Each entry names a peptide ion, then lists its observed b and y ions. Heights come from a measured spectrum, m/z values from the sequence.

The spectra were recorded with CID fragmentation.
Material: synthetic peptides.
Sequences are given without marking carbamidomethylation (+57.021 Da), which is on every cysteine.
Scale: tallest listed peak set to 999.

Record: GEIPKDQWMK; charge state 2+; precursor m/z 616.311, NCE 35
1085.508 47 (b9+) / 1045.550 24 (y8+) / 954.468 54 (b8+) / 932.466 825 (y7+) / 835.413 65 (y6+)
768.389 26 (b7+) / 707.318 234 (y5+) / 640.330 110 (b6+) / 592.291 139 (y4+) / 587.800 20 (y9++)
543.258 10 (b9++) / 525.303 35 (b5+) / 523.279 502 (y8++) / 477.738 11 (b8++) / 466.737 999 (y7++)
464.233 32 (y3+) / 418.210 45 (y6++) / 397.208 7 (b4+) / 384.698 2 (b7++) / 354.163 2 (y5++)
300.155 36 (b3+) / 278.153 22 (y2+) / 263.155 46 (b5++) / 187.071 24 (b2+)

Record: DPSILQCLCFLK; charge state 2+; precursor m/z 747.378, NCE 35
1347.644 224 (b11+) / 1281.669 37 (y10+) / 1234.559 73 (b10+) / 1194.637 99 (y9+) / 1087.491 131 (b9+)
1081.553 999 (y8+) / 968.469 628 (y7+) / 927.460 188 (b8+) / 840.411 399 (y6+) / 814.376 65 (b7+)
689.865 111 (y11++) / 680.380 108 (y5+) / 654.346 181 (b6+) / 641.338 73 (y10++) / 597.822 16 (y9++)
567.296 270 (y4+) / 541.280 49 (y8++) / 526.287 306 (b5+) / 484.738 5 (y7++) / 413.203 88 (b4+)
407.265 115 (y3+) / 300.119 58 (b3+) / 260.197 29 (y2+) / 213.087 4 (b2+)

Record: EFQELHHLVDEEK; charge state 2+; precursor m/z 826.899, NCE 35
1523.749 4 (y12+) / 1506.686 89 (b12+) / 1377.643 291 (b11+) / 1376.680 26 (y11+) / 1248.622 908 (y10+)
1248.601 908 (b10+) / 1133.574 409 (b9+) / 1119.579 379 (y9+) / 1034.505 236 (b8+) / 1006.495 782 (y8+)
921.421 217 (b7+) / 869.436 999 (y7+) / 784.362 520 (b6+) / 762.378 443 (y12++) / 753.847 705 (b12++)
732.377 496 (y6+) / 689.325 206 (b11++) / 688.844 206 (y11++) / 647.304 101 (b5+) / 624.815 174 (y10++)
624.804 174 (b10++) / 619.293 323 (y5+) / 567.291 74 (b9++) / 560.293 57 (y9++) / 534.219 130 (b4+)
520.225 377 (y4+) / 461.214 8 (b7++) / 435.222 3 (y7++) / 405.198 341 (y3+) / 405.177 341 (b3+)
277.118 40 (b2+) / 276.155 226 (y2+)

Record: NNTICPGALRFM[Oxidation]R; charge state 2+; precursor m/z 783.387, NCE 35
1391.656 592 (b12+) / 1244.620 189 (b11+) / 1236.634 72 (y10+) / 1123.550 222 (y9+) / 1097.552 624 (b10+)
963.519 528 (y8+) / 941.451 127 (b9+) / 866.466 62 (y7+) / 828.367 83 (b8+) / 809.445 57 (y6+)
757.330 289 (b7+) / 738.408 999 (y5+) / 726.366 545 (y12++) / 700.308 167 (b6+) / 696.332 174 (b12++)
669.344 808 (y11++) / 625.324 227 (y4+) / 618.821 171 (y10++) / 603.255 787 (b5+) / 562.279 614 (y9++)
549.280 130 (b10++) / 482.263 559 (y8++) / 469.223 311 (y3+) / 443.225 332 (b4+) / 405.226 492 (y6++)
330.141 481 (b3+) / 322.154 126 (y2+) / 229.093 236 (b2+)

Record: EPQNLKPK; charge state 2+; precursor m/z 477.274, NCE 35
824.499 999 (y7+) / 807.436 40 (b7+) / 727.446 6 (y6+) / 710.383 16 (b6+) / 599.388 865 (y5+)
582.288 14 (b5+) / 485.345 4 (y4+) / 469.204 686 (b4+) / 412.753 299 (y7++) / 404.222 26 (b7++)
372.261 14 (y3+) / 364.227 3 (y6++) / 355.161 158 (b3+) / 300.197 9 (y5++) / 244.166 18 (y2+)
243.176 11 (y4++) / 227.103 29 (b2+) / 147.113 19 (y1+)

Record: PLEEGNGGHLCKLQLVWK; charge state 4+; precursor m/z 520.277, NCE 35
1438.799 1 (y12+) / 1405.689 1 (b13+) / 1381.777 1 (y11+) / 1292.605 2 (b12+) / 1187.697 6 (y9+)
1164.510 4 (b11+) / 1074.613 22 (y8+) / 1004.480 11 (b10+) / 991.020 1 (y17++) / 966.493 1 (b17++)
934.478 89 (y16++) / 914.582 31 (y7+) / 891.396 15 (b9+) / 869.956 703 (y15++) / 823.920 52 (b15++)
805.435 672 (y14++) / 786.487 110 (y6+) / 776.924 118 (y13++) / 767.378 44 (b14++) / 754.337 15 (b8+)
719.903 385 (y12++) / 703.348 53 (b13++) / 697.315 53 (b7+) / 691.392 119 (y11++) / 673.403 200 (y5+)
662.882 158 (y10++) / 646.806 137 (b12++) / 644.665 139 (b17+++) / 640.294 44 (b6+) / 623.321 360 (y16+++)
594.352 276 (y9++) / 582.759 137 (b11++) / 582.638 137 (b16+++) / 580.307 306 (y15+++) / 549.615 29 (b15+++)
545.345 214 (y4+) / 537.810 999 (y8++) / 526.251 37 (b5+) / 511.921 251 (b14+++) / 502.743 192 (b10++)
480.271 127 (y12+++) / 469.235 270 (b13+++) / 469.229 270 (b4+) / 461.264 69 (y11+++) / 457.795 78 (y7++)
446.201 270 (b9++) / 432.261 243 (y3+) / 431.540 19 (b12+++) / 393.747 92 (y6++) / 340.187 200 (b3+)
337.205 11 (y5++) / 333.192 172 (y2+) / 305.532 4 (y7+++) / 273.176 3 (y4++) / 211.144 412 (b2+)
167.100 5 (y2++) / 147.113 8 (y1+)

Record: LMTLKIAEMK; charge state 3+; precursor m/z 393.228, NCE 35
933.544 1 (y8+) / 900.522 4 (b8+) / 832.496 2 (y7+) / 771.480 1 (b7+) / 719.412 17 (y6+)
700.443 4 (b6+) / 591.317 32 (y5+) / 587.359 13 (b5+) / 532.796 460 (y9++) / 516.285 10 (b9++)
478.233 45 (y4+) / 467.276 999 (y8++) / 459.264 11 (b4+) / 450.765 17 (b8++) / 416.752 34 (y7++)
407.196 13 (y3+) / 386.243 1 (b7++) / 360.210 26 (y6++) / 350.725 17 (b6++) / 346.180 18 (b3+)
296.162 56 (y5++) / 294.183 11 (b5++) / 278.153 119 (y2+) / 245.132 114 (b2+) / 239.620 5 (y4++)
204.102 1 (y3++) / 147.113 14 (y1+)

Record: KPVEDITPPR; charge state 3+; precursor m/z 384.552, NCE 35
783.425 56 (b7+) / 682.377 258 (b6+) / 583.356 2 (y5+) / 569.293 156 (b5+) / 512.277 10 (y9++)
489.269 1 (b9++) / 470.272 346 (y4+) / 463.751 4 (y8++) / 454.266 13 (b4+) / 414.217 4 (y7++)
392.216 546 (b7++) / 369.224 999 (y3+) / 341.692 233 (b6++) / 325.223 14 (b3+) / 292.182 17 (y5++)
285.150 10 (b5++) / 272.172 56 (y2+) / 235.640 328 (y4++) / 226.155 17 (b2+) / 185.116 130 (y3++)
175.119 5 (y1+)

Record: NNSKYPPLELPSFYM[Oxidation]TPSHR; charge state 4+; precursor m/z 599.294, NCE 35
1238.562 1 (y10+) / 1156.600 51 (b10+) / 1141.510 5 (y9+) / 1140.560 6 (y19++) / 1083.538 2 (y18++)
1054.477 3 (y8+) / 1043.516 96 (b9+) / 1041.996 3 (b18++) / 1040.022 2 (y17++) / 998.480 6 (b17++)
914.473 29 (b8+) / 907.409 21 (y7+) / 899.429 4 (b15++) / 894.443 43 (y15++) / 845.917 143 (y14++)
825.912 20 (b14++) / 801.389 13 (b7+) / 797.390 119 (y13++) / 760.709 99 (y19+++) / 744.380 34 (b13++)
744.346 34 (y6+) / 740.848 401 (y12++) / 722.694 325 (y18+++) / 704.336 39 (b6+) / 676.327 273 (y11++)
670.846 29 (b12++) / 650.985 62 (y16+++) / 627.330 28 (b11++) / 619.785 999 (y10++) / 607.283 64 (b5+)
578.803 360 (b10++) / 571.258 134 (y9++) / 564.280 108 (y14+++) / 531.929 21 (y13+++) / 527.742 73 (y8++)
522.261 320 (b9++) / 496.263 88 (y4+) / 494.234 29 (y12+++) / 457.740 131 (b8++) / 454.208 38 (y7++)
451.220 137 (y11+++) / 444.220 124 (b4+) / 413.526 368 (y10+++) / 401.198 71 (b7++) / 399.210 16 (y3+)
381.175 8 (y9+++) / 352.672 44 (b6++) / 316.125 19 (b3+) / 312.178 10 (y2+) / 304.145 5 (b5++)
303.141 8 (y7+++) / 299.159 15 (y5++) / 248.787 17 (y6+++) / 248.635 17 (y4++) / 229.093 53 (b2+)
200.109 2 (y3++) / 175.119 4 (y1+)

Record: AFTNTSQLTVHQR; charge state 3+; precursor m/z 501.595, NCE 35
1063.542 1 (b10+) / 968.527 1 (y8+) / 881.495 1 (y7+) / 863.426 2 (b8+) / 753.437 3 (y6+)
750.342 3 (b7+) / 716.371 20 (y12++) / 642.836 999 (y11++) / 640.353 14 (y5+) / 600.804 3 (b11++)
592.313 145 (y10++) / 539.305 14 (y4+) / 535.291 57 (y9++) / 535.251 57 (b5+) / 484.767 69 (y8++)
441.251 13 (y7++) / 440.236 28 (y3+) / 434.203 5 (b4+) / 377.222 8 (y6++) / 320.680 31 (y5++)
320.160 31 (b3+) / 303.178 8 (y2+) / 270.156 7 (y4++) / 220.622 8 (y3++) / 219.113 74 (b2+)
175.119 1 (y1+)

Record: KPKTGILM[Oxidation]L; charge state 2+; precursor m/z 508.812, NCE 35
888.522 595 (y8+) / 885.523 38 (b8+) / 791.470 191 (y7+) / 738.487 573 (b7+) / 663.375 87 (y6+)
625.403 322 (b6+) / 562.327 19 (y5+) / 512.319 4 (b5+) / 455.298 31 (b4+) / 444.765 146 (y8++)
443.265 999 (b8++) / 396.238 9 (y7++) / 392.221 191 (y3+) / 369.747 40 (b7++) / 354.250 92 (b3+)
313.205 2 (b6++) / 279.137 283 (y2+) / 228.152 2 (b4++) / 226.155 175 (b2+)

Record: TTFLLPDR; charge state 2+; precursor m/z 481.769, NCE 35
861.483 4 (y7+) / 788.419 8 (b7+) / 760.435 999 (y6+) / 673.392 4 (b6+) / 613.367 491 (y5+)
576.339 432 (b5+) / 500.283 667 (y4+) / 463.255 371 (b4+) / 431.245 27 (y7++) / 387.199 882 (y3+)
380.721 455 (y6++) / 350.171 140 (b3+) / 307.187 1 (y5++) / 290.146 4 (y2+) / 250.645 2 (y4++)
203.103 281 (b2+) / 175.119 115 (y1+)